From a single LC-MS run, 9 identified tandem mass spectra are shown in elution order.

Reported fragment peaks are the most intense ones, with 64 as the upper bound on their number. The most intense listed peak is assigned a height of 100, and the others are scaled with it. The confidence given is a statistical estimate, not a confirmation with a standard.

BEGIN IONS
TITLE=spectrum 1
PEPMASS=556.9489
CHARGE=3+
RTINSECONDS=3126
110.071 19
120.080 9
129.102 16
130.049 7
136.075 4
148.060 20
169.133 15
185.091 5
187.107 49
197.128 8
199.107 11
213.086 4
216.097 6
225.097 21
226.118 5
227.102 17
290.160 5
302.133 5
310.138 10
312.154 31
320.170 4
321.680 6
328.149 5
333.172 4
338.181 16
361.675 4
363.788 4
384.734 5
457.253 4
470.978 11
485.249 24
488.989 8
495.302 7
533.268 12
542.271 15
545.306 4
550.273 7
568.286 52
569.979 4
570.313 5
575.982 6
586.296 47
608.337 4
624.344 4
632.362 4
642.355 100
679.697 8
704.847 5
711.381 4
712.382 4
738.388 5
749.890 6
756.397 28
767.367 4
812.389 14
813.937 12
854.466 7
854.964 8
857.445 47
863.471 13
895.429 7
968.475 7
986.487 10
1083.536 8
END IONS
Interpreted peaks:
| m/z | ion |
|---|---|
| 148.060 | y(1) |
| 545.306 | y(5) |
| 642.355 | y(6) |
| 321.680 | y(6)^2 |
| 756.397 | y(7) |
| 857.445 | y(8) |
| 986.487 | y(9) |
| 1083.536 | y(10) |
| 542.271 | y(10)^2 |
| 225.097 | b(2) |
| 338.181 | b(3) |
| 485.249 | b(4) |
| 586.296 | b(5) |
| 812.389 | b(7) |
| 704.847 | b(13)^2 |
| 130.049 | y(1)-H2O |
| 624.344 | y(6)-H2O |
| 738.388 | y(7)-H2O |
| 968.475 | y(9)-H2O |
| 533.268 | y(10)-H2O^2 |
| 320.170 | b(3)-H2O |
| 568.286 | b(5)-H2O |
| 333.172 | b(6)-H2O^2 |
| 895.429 | b(8)-H2O |
| 457.253 | a(4) |
| 199.107 | int TP |
| 216.097 | int TN |
| 227.102 | int PE |
| 310.138 | int TPE-H2O |
| 328.149 | int TPE |
| 495.302 | int PRAGL |
| 110.071 | imm H |
| 120.080 | imm F |
Best match: HSIFTPETNPRAGLE
Estimated confidence: confident
Also possible: none close
Chemical formula: C73H113N21O24
Measured neutral mass: 1667.825 Da

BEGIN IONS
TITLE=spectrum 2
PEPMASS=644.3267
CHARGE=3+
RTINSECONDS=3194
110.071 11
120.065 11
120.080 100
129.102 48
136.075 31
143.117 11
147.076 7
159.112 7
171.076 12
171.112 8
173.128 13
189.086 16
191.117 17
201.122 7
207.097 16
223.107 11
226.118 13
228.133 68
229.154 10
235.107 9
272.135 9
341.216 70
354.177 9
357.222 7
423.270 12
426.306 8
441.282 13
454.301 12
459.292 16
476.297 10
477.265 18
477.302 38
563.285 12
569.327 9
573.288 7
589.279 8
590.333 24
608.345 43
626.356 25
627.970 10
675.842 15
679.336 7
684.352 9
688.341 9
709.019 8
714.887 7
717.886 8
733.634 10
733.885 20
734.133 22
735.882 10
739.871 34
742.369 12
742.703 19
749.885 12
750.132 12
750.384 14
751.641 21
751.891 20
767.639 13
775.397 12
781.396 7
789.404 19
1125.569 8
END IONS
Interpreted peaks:
| m/z | ion |
|---|---|
| 120.065 | y(1) |
| 207.097 | y(2) |
| 1125.569 | b(9) |
| 563.285 | b(9)^2 |
| 675.842 | b(11)^2 |
| 739.871 | b(12)^2 |
| 789.404 | b(13)^2 |
| 189.086 | y(2)-H2O |
| 354.177 | int PQQ |
| 120.080 | imm F |
| 136.075 | imm Y |
Best match: KIRAYYENSPQQVFST
Estimated confidence: fairly confident
Also possible: none close
Chemical formula: C87H131N23O27
Measured neutral mass: 1929.958 Da

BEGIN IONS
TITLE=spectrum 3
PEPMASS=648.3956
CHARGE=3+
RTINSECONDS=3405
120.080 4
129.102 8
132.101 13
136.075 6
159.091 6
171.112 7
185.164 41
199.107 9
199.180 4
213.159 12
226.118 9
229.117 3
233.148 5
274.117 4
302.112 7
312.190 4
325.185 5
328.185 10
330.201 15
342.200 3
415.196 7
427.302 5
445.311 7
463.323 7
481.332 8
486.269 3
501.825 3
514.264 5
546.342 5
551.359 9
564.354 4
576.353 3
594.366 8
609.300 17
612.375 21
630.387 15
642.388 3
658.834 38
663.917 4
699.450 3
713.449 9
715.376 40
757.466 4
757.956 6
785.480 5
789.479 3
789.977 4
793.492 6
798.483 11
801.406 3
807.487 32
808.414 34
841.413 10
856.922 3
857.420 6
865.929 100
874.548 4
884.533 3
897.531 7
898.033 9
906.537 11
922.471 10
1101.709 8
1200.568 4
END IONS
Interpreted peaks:
| m/z | ion |
|---|---|
| 132.101 | y(1) |
| 233.148 | y(2) |
| 330.201 | y(3) |
| 874.548 | b(7) |
| 501.825 | b(8)^2 |
| 1101.709 | b(9) |
| 551.359 | b(9)^2 |
| 663.917 | b(11)^2 |
| 713.449 | b(12)^2 |
| 807.487 | b(14)^2 |
| 906.537 | b(16)^2 |
| 312.190 | y(3)-H2O |
| 798.483 | b(14)-H2O^2 |
| 897.531 | b(16)-H2O^2 |
| 898.033 | b(16)-NH3^2 |
| 199.180 | a(2) |
| 642.388 | parent-H2O^3 |
| 325.185 | int VPQ |
| 136.075 | imm Y |
Best match: LLVRYTKKVPQVSTPTL
Estimated confidence: confident
Also possible: none close
Chemical formula: C90H155N23O24
Measured neutral mass: 1942.165 Da

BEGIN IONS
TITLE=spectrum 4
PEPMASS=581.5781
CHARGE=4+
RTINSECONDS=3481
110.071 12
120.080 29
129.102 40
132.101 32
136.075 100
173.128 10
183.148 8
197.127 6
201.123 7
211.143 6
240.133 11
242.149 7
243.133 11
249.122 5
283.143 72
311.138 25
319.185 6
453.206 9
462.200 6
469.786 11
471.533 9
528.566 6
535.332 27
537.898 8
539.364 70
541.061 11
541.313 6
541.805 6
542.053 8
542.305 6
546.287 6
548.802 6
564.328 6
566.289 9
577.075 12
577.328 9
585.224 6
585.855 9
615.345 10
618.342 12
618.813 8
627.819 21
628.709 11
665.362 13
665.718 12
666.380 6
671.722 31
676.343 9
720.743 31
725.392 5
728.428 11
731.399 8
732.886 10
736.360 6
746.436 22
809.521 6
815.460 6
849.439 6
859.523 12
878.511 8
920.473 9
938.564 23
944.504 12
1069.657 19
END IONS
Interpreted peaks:
| m/z | ion |
|---|---|
| 132.101 | y(1) |
| 618.342 | y(6) |
| 746.436 | y(7) |
| 859.523 | y(8) |
| 1069.657 | y(10) |
| 535.332 | y(10)^2 |
| 585.855 | y(11)^2 |
| 878.511 | y(16)^2 |
| 628.709 | y(17)^3 |
| 671.722 | y(18)^3 |
| 720.743 | y(19)^3 |
| 311.138 | b(2) |
| 627.819 | b(10)^2 |
| 676.343 | b(11)^2 |
| 732.886 | b(12)^2 |
| 731.399 | b(19)^3 |
| 243.133 | y(2)-H2O |
| 728.428 | y(7)-H2O |
| 618.813 | b(10)-H2O^2 |
| 283.143 | a(2) |
| 577.075 | parent-H2O^4 |
| 183.148 | int PL-CO |
| 211.143 | int PL |
| 242.149 | int QL |
| 120.080 | imm F |
| 136.075 | imm Y |
| 577.328 | parent-H2O^4 13C |
Best match: YFEKSKEQLTPLIKKAGTEL
Estimated confidence: confident
Also possible: none close
Chemical formula: C107H175N25O32
Measured neutral mass: 2322.283 Da

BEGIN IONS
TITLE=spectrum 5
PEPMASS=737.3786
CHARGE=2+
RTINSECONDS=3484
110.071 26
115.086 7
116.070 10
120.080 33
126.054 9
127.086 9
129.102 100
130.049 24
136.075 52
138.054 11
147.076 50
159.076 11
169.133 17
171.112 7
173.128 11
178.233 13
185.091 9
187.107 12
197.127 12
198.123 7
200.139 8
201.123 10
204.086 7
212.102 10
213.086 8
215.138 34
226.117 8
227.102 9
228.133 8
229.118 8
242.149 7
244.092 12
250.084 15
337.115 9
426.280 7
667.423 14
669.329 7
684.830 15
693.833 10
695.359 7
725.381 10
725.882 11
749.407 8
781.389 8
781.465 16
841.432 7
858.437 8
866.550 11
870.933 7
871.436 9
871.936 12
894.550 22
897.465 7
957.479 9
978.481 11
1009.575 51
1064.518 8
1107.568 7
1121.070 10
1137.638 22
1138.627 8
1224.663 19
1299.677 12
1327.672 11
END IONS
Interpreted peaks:
| m/z | ion |
|---|---|
| 147.076 | y(1) |
| 250.084 | y(2) |
| 337.115 | y(3) |
| 426.280 | b(4) |
| 667.423 | b(6) |
| 781.465 | b(7) |
| 894.550 | b(8) |
| 1009.575 | b(9) |
| 1137.638 | b(10) |
| 1224.663 | b(11) |
| 1327.672 | b(12) |
| 130.049 | y(1)-NH3 |
| 129.102 | a(2) |
| 866.550 | a(8) |
| 1299.677 | a(12) |
Best match: GVLRIQNLDQSCQ
Estimated confidence: confident
Also possible: none close
Chemical formula: C60H104N20O21S
Measured neutral mass: 1472.743 Da

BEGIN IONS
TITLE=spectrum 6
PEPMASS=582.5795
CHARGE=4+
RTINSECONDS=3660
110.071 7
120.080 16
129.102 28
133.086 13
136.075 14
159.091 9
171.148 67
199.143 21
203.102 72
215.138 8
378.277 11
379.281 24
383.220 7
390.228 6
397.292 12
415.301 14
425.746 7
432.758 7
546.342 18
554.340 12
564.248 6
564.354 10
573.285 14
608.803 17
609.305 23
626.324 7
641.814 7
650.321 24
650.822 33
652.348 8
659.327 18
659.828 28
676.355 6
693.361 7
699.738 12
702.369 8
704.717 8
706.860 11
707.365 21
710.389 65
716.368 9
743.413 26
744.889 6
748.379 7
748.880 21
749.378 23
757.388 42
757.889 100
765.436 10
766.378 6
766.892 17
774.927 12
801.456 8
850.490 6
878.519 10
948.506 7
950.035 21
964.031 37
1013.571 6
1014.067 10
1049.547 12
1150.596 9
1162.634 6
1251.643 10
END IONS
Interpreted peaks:
| m/z | ion |
|---|---|
| 203.102 | y(2) |
| 801.456 | y(8) |
| 1150.596 | y(10) |
| 1251.643 | y(11) |
| 626.324 | y(11)^2 |
| 774.927 | y(14)^2 |
| 710.389 | y(19)^3 |
| 743.413 | y(20)^3 |
| 199.143 | b(2) |
| 554.340 | b(5) |
| 390.228 | b(7)^2 |
| 850.490 | b(8) |
| 425.746 | b(8)^2 |
| 171.148 | a(2) |
| 136.075 | imm Y |
| 159.091 | imm W |
Best match: VVARQPQAIITWYKRGGSLPS
Estimated confidence: fairly confident
Also possible: none close
Chemical formula: C106H171N31O28
Measured neutral mass: 2326.289 Da

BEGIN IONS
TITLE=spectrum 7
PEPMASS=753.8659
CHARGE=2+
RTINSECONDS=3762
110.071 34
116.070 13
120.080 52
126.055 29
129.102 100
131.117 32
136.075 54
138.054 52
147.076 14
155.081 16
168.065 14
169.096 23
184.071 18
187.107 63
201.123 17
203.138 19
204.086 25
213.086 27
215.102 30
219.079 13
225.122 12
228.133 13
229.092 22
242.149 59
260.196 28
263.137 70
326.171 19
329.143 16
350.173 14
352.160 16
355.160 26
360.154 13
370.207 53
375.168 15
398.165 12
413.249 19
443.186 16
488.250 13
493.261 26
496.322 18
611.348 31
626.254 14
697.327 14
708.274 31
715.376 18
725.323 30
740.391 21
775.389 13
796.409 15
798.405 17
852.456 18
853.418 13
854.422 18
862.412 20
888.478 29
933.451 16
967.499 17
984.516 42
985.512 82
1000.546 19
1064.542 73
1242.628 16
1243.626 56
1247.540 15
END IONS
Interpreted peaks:
| m/z | ion |
|---|---|
| 203.138 | y(2) |
| 350.173 | y(3) |
| 852.456 | y(8) |
| 1064.542 | y(10) |
| 215.102 | b(2) |
| 329.143 | b(3) |
| 443.186 | b(4) |
| 1000.546 | y(10)-CH4SO |
| 187.107 | a(2) |
| 120.080 | imm F |
Best match: DVNNPDFKAGVM(ox)AL
Estimated confidence: confident
Also possible: none close
Chemical formula: C65H103N17O22S
Measured neutral mass: 1505.717 Da

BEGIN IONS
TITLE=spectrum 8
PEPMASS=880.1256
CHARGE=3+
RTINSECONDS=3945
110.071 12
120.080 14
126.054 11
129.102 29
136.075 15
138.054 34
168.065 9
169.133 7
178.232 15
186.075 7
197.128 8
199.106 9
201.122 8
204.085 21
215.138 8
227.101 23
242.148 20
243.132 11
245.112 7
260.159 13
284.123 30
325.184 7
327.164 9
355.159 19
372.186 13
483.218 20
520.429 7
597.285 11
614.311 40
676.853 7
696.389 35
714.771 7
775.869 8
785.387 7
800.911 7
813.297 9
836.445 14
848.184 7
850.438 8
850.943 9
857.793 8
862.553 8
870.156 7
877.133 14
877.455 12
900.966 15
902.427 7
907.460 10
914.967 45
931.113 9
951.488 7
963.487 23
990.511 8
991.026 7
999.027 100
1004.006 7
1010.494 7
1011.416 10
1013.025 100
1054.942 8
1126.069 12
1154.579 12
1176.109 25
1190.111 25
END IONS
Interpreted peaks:
| m/z | ion |
|---|---|
| 260.159 | y(2) |
| 614.311 | y(6) |
| 676.853 | b(12)^2 |
| 800.911 | b(14)^2 |
| 850.438 | b(15)^2 |
| 914.967 | b(16)^2 |
| 963.487 | b(17)^2 |
| 1013.025 | b(18)^2 |
| 1126.069 | b(20)^2 |
| 1154.579 | b(21)^2 |
| 1190.111 | b(22)^2 |
| 242.148 | y(2)-H2O |
| 243.132 | y(2)-NH3 |
| 597.285 | y(6)-NH3 |
| 1004.006 | b(18)-H2O^2 |
| 284.123 | int PEG |
| 355.159 | int PEGA |
| 483.218 | int PEGAQ |
| 120.080 | imm F |
| 850.943 | b(15)^2 13C |
Best match: VNPQRNSRLTGEFTVEPVPEGAQL
Estimated confidence: fairly confident
Also possible: none close
Chemical formula: C114H184N34O38
Measured neutral mass: 2637.355 Da

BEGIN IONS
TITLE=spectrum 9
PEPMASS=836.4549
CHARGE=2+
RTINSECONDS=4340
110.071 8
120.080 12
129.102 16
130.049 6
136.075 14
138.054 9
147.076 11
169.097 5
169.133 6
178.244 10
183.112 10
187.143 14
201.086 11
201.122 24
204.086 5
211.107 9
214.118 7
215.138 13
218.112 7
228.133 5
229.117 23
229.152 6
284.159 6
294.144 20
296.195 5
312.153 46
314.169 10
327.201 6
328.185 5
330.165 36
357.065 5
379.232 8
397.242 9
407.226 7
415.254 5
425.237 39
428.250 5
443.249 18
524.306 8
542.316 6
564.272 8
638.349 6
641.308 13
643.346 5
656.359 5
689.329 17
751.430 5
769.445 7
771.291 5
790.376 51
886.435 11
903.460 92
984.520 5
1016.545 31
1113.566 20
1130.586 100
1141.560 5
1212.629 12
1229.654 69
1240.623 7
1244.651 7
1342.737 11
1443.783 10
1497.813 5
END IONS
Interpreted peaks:
| m/z | ion |
|---|---|
| 147.076 | y(1) |
| 218.112 | y(2) |
| 689.329 | y(6) |
| 790.376 | y(7) |
| 903.460 | y(8) |
| 1016.545 | y(9) |
| 1130.586 | y(10) |
| 1229.654 | y(11) |
| 1342.737 | y(12) |
| 1443.783 | y(13) |
| 229.117 | b(2) |
| 330.165 | b(3) |
| 443.249 | b(4) |
| 542.316 | b(5) |
| 656.359 | b(6) |
| 769.445 | b(7) |
| 130.049 | y(1)-NH3 |
| 201.086 | y(2)-NH3 |
| 886.435 | y(8)-NH3 |
| 1113.566 | y(10)-NH3 |
| 1212.629 | y(11)-NH3 |
| 211.107 | b(2)-H2O |
| 312.153 | b(3)-H2O |
| 425.237 | b(4)-H2O |
| 524.306 | b(5)-H2O |
| 638.349 | b(6)-H2O |
| 751.430 | b(7)-H2O |
| 201.122 | a(2) |
| 415.254 | a(4) |
| 187.143 | int TI-CO |
| 214.118 | int VN |
| 215.138 | int TI |
| 228.133 | int NI |
| 327.201 | int IVN |
| 428.250 | int TIVN |
Best match: EVTIVNILTNRSNAQ
Estimated confidence: confident
Also possible: none close
Chemical formula: C70H122N22O25
Measured neutral mass: 1670.895 Da

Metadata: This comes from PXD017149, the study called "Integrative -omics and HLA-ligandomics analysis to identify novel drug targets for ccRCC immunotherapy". Origin (species): Homo sapiens. HLA ligandomics of clear cell renal cell carcinoma tumors, paired non-tumor kidney tissue and benign tissues was used to find tumor-exclusive HLA-presented peptides. These were intersected with ccRCC-enriched pathway genes from transcriptomics to propose immunotherapy targets. Conditions of this sample: material: tumor tissue; clinical group: clear cell renal cell carcinoma; extract: HLA class II peptides (Tü39 and L243 immunoprecipitation). Protease treatment was omitted before the peptides were measured. Run on LTQ Orbitrap, fragmented with HCD.